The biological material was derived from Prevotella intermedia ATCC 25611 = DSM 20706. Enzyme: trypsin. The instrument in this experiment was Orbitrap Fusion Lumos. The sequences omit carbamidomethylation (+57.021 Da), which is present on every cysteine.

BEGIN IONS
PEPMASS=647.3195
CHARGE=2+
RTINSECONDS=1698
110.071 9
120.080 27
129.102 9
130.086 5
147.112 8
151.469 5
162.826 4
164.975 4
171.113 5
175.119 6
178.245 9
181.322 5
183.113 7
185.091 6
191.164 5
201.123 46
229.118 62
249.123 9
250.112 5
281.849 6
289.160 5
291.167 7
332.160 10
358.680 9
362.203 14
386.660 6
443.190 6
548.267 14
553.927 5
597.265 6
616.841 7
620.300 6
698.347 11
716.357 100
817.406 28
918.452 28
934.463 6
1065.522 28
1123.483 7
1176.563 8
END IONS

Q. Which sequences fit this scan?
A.
* VEFTTPAGEAGSK - 99%

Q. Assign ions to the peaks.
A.
120.080	Imm-F
129.102	y1-H2O
130.086	y1-NH3
147.112	y1
201.123	a2
229.118	b2
249.123	FT internal
291.167	y3
358.680	y8^2
362.203	y4
548.267	y6
698.347	y8-H2O
716.357	y8
817.406	y9
918.452	y10
1065.522	y11
1176.563	y12-H2O

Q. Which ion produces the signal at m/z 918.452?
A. m/z: 918.452 | Ion: y10 | Description: the last 10 residues (TTPAGEAGSK), charge 1+